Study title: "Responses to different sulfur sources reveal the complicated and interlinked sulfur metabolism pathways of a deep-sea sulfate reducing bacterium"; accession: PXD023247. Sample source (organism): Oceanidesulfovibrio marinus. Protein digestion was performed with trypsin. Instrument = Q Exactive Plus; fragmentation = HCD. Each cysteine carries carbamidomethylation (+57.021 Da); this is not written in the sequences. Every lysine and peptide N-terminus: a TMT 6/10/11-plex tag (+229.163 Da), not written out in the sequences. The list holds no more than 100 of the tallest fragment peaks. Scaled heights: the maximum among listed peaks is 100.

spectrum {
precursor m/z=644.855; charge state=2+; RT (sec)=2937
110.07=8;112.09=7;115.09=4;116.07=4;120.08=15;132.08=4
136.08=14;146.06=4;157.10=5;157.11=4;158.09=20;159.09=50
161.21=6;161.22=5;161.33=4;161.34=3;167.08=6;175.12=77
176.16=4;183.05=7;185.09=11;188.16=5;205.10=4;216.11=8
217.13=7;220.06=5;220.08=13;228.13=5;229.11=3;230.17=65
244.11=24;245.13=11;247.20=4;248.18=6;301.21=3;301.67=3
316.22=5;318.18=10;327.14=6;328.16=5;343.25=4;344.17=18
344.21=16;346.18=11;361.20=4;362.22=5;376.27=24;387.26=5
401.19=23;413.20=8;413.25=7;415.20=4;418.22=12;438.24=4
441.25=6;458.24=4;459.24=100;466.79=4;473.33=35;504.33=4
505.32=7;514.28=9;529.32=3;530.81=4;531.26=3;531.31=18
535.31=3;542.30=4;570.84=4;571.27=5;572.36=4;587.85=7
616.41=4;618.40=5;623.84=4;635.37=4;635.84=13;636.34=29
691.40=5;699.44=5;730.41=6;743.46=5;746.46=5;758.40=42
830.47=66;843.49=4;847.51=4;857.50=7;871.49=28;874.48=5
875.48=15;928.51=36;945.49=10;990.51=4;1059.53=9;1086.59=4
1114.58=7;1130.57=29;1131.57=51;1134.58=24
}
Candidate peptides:
* NDWLLGWR - very high
PTMs: only the fixed ones | Elemental formula: C58[13C]4H90N15[15N]O14 | Explained intensity: 56% | Precursor neutral mass: 1287.695 Da | Stretches of unproven order: W3-L4
Fragment annotation: immonium R-NH3 at 112.09, y1-H2O at 157.11, y1-NH3 at 158.09, immonium W at 159.09, y1 at 175.12, GW-CO internal at 216.11, intact tag at 230.17, GW internal at 244.11, a1 at 316.22, y2-NH3 at 344.17, b1 at 344.21, y2 at 361.20, y3-NH3 at 401.19, WLL internal at 413.25, DWL internal at 415.20, y3 at 418.22, b2 at 459.24, y4-NH3 at 514.28, y4 at 531.31, precursor-H2O++ at 635.84, precursor-NH3++ at 636.34, a4 at 730.41, b4 at 758.40, y6 at 830.47, a5 at 843.49, b5 at 871.49, b6 at 928.51, y7 at 945.49